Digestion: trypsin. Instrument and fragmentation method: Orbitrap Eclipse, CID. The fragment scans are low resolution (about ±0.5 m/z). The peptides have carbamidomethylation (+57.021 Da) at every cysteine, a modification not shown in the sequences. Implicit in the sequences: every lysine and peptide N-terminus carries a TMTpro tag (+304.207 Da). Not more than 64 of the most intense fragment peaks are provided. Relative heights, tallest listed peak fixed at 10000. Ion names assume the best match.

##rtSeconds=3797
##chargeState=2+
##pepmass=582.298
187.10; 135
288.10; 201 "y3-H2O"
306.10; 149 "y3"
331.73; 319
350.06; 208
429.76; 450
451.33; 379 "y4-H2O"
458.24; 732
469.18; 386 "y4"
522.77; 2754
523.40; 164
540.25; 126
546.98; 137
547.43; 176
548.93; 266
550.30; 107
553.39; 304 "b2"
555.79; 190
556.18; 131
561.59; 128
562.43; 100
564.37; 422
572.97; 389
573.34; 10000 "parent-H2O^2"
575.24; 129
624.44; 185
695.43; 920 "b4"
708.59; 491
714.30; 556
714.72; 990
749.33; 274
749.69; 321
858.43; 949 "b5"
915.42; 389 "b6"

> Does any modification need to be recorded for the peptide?
The answer is no.

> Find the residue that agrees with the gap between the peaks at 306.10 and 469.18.
The residue mass of tyrosine (Y) is 163.06, which matches the gap of 163.08.

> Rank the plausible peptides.
1. TFAAYGET: secure

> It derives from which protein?
Isocitrate dehydrogenase [NADP] (KY5_1371c, A0A291Q3V9), residues 278 to 285.

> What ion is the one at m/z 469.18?
The peak at m/z 469.18 is the ion y4, which here means the last 4 residues (YGET), charge 1+.

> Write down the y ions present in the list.
y3 and y4.

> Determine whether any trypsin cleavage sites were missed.
None.